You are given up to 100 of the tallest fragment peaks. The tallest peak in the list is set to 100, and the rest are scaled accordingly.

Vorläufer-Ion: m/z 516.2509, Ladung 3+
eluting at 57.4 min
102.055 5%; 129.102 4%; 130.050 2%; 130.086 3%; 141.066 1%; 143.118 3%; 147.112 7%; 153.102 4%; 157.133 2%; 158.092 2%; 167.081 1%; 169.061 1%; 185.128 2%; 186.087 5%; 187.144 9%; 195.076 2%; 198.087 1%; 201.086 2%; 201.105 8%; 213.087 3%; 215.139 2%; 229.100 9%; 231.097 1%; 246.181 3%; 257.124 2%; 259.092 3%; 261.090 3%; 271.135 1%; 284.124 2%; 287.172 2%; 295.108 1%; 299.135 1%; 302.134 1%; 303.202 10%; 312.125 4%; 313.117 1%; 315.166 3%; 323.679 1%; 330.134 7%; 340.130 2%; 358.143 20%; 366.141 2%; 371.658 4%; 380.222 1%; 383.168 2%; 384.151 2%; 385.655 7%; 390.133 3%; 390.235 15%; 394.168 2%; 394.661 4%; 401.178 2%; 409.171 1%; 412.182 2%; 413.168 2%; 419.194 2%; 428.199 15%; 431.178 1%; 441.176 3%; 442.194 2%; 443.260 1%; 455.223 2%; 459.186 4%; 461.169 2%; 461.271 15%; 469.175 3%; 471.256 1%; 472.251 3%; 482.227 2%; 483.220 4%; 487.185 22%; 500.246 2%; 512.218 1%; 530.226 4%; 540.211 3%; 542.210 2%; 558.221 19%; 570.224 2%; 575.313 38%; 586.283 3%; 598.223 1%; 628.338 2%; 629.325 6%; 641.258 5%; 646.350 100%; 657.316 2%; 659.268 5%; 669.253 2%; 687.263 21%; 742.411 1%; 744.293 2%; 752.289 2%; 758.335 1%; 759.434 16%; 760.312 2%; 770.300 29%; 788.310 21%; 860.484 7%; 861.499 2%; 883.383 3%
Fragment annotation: y1 at 147.112, y2 at 246.181, y3 at 303.202, y4 at 390.235, y5 at 461.271, y6 at 575.313, y7 at 646.350, y7++ at 323.679, y8 at 759.434, y8++ at 380.222, y9 at 860.484, b2 at 229.100, b3 at 358.143, b4 at 487.185, b5 at 558.221, b6 at 687.263, b7 at 788.310, y1-H2O at 129.102, y1-NH3 at 130.086, y5-H2O at 443.260, y7-H2O at 628.338, y7-NH3 at 629.325, y7-NH3++ at 315.166, y8-NH3 at 742.411, b3-H2O at 340.130, b4-H2O at 469.175, b5-H2O at 540.211, b6-H2O at 669.253, b7-H2O at 770.300, b8-H2O at 883.383, a2 at 201.105, a4 at 459.186, a5 at 530.226, a6 at 659.268, a7 at 760.312, internal IA-CO at 157.133, internal AN-CO at 158.092, internal IA at 185.128, internal AN at 186.087, internal TI-CO at 187.144, internal EA at 201.086, internal ET-H2O at 213.087, internal TI at 215.139, internal ET at 231.097, internal ANA at 257.124, internal EE at 259.092, internal ME at 261.090, internal AET-H2O at 284.124, internal AET at 302.134, internal MEE at 390.133, internal EAET at 431.178, internal MEEA at 461.169, Imm-E at 102.055
Possible identities:
1. PMEEAETIANASGVK (firm)
Mods: none
Calculated monoisotopic mass: 1545.7345 Da
Bond coverage: 13 of 14
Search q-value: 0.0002
Specificity: one end was not made by the enzyme
Residues whose order the peaks leave open: P1-M2

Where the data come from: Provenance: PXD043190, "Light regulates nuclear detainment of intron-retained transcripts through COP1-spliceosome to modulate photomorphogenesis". Species sampled: Arabidopsis thaliana. Conditions of this sample: genotype: DCS2 overexpression (YFP tag); treatment: immunoprecipitation bait DCS2 (YFP tag). The enzyme used for digestion was trypsin. Measured on Orbitrap Fusion (HCD).